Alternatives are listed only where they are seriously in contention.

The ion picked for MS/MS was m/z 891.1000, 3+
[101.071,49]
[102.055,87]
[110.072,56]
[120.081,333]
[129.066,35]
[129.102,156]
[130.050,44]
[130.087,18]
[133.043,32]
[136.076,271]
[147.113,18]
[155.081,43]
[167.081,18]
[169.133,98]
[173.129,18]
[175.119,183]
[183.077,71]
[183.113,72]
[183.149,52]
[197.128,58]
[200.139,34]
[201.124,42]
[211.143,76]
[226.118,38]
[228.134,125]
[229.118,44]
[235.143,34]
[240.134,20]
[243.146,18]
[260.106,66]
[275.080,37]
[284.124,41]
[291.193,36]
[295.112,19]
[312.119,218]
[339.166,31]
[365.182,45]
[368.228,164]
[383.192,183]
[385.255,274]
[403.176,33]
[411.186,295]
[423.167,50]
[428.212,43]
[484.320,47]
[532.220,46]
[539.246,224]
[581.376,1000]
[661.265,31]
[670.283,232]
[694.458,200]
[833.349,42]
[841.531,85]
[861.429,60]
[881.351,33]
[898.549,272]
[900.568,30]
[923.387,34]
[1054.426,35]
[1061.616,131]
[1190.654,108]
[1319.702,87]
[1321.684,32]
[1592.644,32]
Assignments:
101.071,immonium Q
102.055,a1
120.081,immonium F
133.043,immonium C(cam)
136.076,immonium Y
169.133,int. PV-28
175.119,y1
183.077,b2-18
183.149,int. LP-28
197.128,int. PV
200.139,int. VQ-28
201.124,int. EV-28
211.143,int. LP
228.134,int. VQ
229.118,int. EV
243.146,int. NK
260.106,int. QM
275.080,int. C(+57.02)N
291.193,y5^2
295.112,int. MY
312.119,b3-18
368.228,y3-17
385.255,y3
403.176,int. C(+57.02)NK
411.186,b4-18
423.167,int. QMY
428.212,int. AEVQ
484.320,y4
532.220,int. C(+57.02)NKE
539.246,b5-18
581.376,y5
670.283,b6-18
694.458,y6
833.349,b7-18
841.531,y7
861.429,y14^2
898.549,y8
1061.616,y9
1190.654,y10
1319.702,y11
1592.644,b13-18
Top candidate: Q(+0.98)AEVQMYVC(+57.02)NKEEYGFLPVPLR, probability 0.45; else QAEVQ(+0.98)MYVC(+57.02)NKEEYGFLPVPLR, probability 0.30; else QAEVQMYVC(+57.02)NKEEYGFLPVPLR isolated at M+1, probability 0.15; else QAEVQMYVC(+57.02)N(+0.98)KEEYGFLPVPLR, probability 0.05
Protein: Procollagen galactosyltransferase 1 (COLGALT1, Q8NBJ5) | Residues: 275-296 | Taxon: Homo sapiens

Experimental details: organism=Homo sapiens. Sample conditions: strain: HUVEC (primary human umbilical vein endothelial cells); material: endothelial cells; treatment: interleukin 1-beta; extract: nuclear protein fraction; method: label-free DDA, Q Exactive. The peptides result from digestion with trypsin. The technique used to fragment the peptides was HCD.